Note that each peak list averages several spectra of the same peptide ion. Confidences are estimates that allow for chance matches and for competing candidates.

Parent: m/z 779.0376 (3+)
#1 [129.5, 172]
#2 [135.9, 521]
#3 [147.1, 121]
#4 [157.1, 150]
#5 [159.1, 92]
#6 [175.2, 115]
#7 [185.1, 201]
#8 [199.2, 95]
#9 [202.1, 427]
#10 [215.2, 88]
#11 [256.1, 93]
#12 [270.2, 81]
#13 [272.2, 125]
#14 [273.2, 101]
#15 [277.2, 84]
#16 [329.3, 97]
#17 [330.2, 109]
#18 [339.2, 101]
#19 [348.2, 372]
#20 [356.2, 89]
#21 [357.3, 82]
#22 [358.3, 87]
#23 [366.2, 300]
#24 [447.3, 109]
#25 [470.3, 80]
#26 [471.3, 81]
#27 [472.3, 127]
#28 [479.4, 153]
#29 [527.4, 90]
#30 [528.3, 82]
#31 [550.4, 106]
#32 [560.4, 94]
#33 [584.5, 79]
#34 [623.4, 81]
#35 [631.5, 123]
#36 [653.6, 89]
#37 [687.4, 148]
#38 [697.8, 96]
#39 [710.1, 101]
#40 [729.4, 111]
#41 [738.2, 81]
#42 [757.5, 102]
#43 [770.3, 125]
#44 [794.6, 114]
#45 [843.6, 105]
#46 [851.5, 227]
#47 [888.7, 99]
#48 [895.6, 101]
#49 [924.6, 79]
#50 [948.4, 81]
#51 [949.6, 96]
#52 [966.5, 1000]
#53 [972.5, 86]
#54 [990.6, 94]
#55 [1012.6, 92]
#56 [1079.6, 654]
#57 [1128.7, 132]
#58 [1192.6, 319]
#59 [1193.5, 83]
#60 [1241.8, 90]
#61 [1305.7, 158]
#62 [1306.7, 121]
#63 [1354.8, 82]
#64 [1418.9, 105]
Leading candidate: SNATDASGNVILSDFGVHM[Oxidation]QQK
Reliability: 99%
PTMs: oxidation on M19 | Formula: C97H155N29O36S | Matched intensity: 40% | Backbone bonds with an ion: 11 of 21 | Residues the ladder does not order: S1-N2, A3-A6, S7-V10, S13-D14, G16-V17
Ions assigned:
147.1 y1
185.1 b2-17
202.1 b2
256.1 b3-17
356.2 b4-18
471.3 b5-18
472.3 b5-17
550.4 y4
653.6 y11^2
687.4 y5
710.1 y12^2
843.6 y7
888.7 y16^2
966.5 b19^2
972.5 y8-18 or y18-18^2
990.6 y8
1012.6 b11-18
1192.6 y10
1193.5 y10 isotope
1305.7 y11
1306.7 y11 isotope
1418.9 y12

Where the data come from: Sample source (organism): Zea mays. Fragmented by HCD. Fragments were measured at unit resolution, so match them within 0.5 m/z.